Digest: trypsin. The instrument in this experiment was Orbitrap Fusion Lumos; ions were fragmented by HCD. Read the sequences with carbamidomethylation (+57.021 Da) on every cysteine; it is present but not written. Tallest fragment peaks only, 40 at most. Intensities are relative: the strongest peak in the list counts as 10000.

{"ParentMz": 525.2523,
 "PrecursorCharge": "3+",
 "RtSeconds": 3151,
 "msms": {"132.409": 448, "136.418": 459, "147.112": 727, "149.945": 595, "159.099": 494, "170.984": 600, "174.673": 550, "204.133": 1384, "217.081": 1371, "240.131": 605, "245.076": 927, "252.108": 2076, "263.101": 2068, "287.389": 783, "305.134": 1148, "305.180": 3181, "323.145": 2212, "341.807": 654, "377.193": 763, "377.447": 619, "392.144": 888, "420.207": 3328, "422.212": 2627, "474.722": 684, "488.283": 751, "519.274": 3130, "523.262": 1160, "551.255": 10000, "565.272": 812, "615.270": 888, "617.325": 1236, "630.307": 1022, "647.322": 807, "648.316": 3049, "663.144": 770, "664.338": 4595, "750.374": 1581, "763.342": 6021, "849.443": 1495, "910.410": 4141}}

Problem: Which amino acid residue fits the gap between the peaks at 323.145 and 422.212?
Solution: With a residue mass of 99.068, valine (V) matches the gap of 99.067.

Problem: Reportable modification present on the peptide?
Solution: Yes, list deamidation on N11.

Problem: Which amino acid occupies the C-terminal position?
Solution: Lysine, written K.

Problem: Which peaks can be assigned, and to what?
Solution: 147.112: y1, 204.133: y2, 305.180: y3, 420.207: y4, 519.274: y5, 648.316: y6, 763.342: y7, 910.410: y8, 252.108: b2, 323.145: b3, 422.212: b4, 551.255: b5, 664.338: b6, 630.307: y6-H2O, 305.134: b3-H2O, 523.262: a5, 217.081: internal N[Deamidated]T, 245.076: internal DE, 263.101: internal FD, 392.144: internal FDE

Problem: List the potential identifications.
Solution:
- HNAVEIFDEVN[Deamidated]TGK: 0.99

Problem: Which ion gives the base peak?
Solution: The ion observed at m/z 551.255 is b5. It represents the first 5 residues (HNAVE), charge 1+.

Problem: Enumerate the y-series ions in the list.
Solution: y1, y2, y3, y4, y5, y6, y7 and y8.

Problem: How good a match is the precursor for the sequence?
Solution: From the calculated m/z, 525.2546, an error of -4.4 ppm follows.